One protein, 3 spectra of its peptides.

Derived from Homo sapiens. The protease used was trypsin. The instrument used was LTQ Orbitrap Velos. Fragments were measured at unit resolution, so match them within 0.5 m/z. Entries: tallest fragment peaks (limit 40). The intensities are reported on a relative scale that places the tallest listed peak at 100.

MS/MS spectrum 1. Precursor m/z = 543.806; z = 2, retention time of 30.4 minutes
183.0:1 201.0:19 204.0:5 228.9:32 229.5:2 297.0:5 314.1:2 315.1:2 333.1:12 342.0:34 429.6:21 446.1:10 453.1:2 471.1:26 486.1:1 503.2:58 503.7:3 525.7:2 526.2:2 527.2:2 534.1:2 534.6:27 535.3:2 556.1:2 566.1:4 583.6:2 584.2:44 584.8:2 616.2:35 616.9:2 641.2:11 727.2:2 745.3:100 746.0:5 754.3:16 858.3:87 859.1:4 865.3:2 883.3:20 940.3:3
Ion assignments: y2+ (204.0); y3+ (333.1); y4+ (446.1); y5+ (503.2); y6+ (616.2); y7+ (745.3); y8+ (858.3); y8++ (429.6); b2+ (228.9); b3+ (342.0); b4+ (471.1); b5+ (584.2); b6+ (641.2); b7+ (754.3); b8+ (883.3); b9+ (940.3); y3-H2O+ (315.1); y7-H2O+ (727.2); b4-H2O+ (453.1); b5-H2O+ (566.1); a2+ (201.0); a3+ (314.1); precursor-H2O++ (534.6); y8+ iso1 (859.1)
Candidates, best first:
* DLIEIGLEGK [99%]

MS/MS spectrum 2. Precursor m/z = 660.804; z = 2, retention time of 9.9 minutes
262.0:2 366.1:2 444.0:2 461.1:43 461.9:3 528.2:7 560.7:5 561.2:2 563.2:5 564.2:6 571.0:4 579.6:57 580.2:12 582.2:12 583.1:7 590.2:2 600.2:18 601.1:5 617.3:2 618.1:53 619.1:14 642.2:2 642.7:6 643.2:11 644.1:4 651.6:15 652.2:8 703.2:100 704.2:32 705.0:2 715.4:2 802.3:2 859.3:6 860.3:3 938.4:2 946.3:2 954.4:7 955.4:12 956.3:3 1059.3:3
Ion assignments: y2+ (262.0); y7+ (703.2); y8+ (802.3); y9+ (859.3); y10+ (946.3); y12++ (560.7); b7+ (618.1); b8+ (715.4); b12+ (1059.3); b5-H2O+ (444.0); b7-H2O+ (600.2); a7+ (590.2); precursor-H2O++ (651.6); b7-H2O+ iso1 (601.1); b7+ iso1 (619.1); y7+ iso1 (704.2); y9+ iso1 (860.3)
Candidates, best first:
* AESSSGVPGTADSR [99%]

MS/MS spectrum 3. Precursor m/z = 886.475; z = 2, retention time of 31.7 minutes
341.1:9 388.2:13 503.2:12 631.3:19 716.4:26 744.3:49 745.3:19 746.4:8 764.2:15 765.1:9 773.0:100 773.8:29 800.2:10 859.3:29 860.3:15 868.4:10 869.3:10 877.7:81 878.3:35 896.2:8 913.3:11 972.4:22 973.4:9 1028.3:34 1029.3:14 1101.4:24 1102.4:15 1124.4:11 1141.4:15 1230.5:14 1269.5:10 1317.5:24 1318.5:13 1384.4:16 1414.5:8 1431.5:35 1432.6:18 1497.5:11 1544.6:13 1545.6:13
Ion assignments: y3+ (388.2); y4+ (503.2); y5+ (631.3); y6+ (744.3); y7+ (859.3); y8+ (972.4); y9+ (1101.4); y10+ (1230.5); y11+ (1317.5); y12+ (1431.5); y12++ (716.4); y13+ (1544.6); y13++ (773.0); b3+ (341.1); b7+ (800.2); b8+ (913.3); b9+ (1028.3); b10+ (1141.4); b11+ (1269.5); b12+ (1384.4); b13+ (1497.5); y12-NH3+ (1414.5); b8-NH3+ (896.2); b10-NH3+ (1124.4); precursor-H2O++ (877.7); precursor-NH3++ (878.3); y6+ iso1 (745.3); y7+ iso1 (860.3); y8+ iso1 (973.4); b9+ iso1 (1029.3); y9+ iso1 (1102.4); y11+ iso1 (1318.5); y12+ iso1 (1432.6); y13+ iso1 (1545.6)
Candidates, best first:
* NILNSEELDIQDLKK [99%]

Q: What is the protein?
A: Apolipoprotein B-100 (APOB, P04114).